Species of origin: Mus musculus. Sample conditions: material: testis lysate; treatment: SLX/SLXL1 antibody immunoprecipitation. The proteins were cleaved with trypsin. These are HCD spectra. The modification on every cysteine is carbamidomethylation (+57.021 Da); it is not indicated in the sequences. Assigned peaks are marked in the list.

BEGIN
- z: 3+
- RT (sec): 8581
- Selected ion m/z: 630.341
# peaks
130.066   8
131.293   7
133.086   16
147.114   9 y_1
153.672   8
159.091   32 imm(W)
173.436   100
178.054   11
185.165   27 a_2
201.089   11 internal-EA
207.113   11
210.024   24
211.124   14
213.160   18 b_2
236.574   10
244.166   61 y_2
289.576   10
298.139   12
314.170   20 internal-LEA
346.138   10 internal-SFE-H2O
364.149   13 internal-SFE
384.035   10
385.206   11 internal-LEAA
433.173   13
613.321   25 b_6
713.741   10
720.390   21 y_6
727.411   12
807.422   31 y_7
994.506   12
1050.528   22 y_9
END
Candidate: VLEAAELLGWSFESIPK
Probability: 90%
Formula: C89H137N19O26
Calculated mass: 1887.9982 Da
Protein match: C2 domain-containing protein 3 (C2cd3, Q52KB6)
Measured neutral mass: 1888.001 Da
Residues the ladder does not order: V1-L2, E3-E6, G9-W10, F12-I15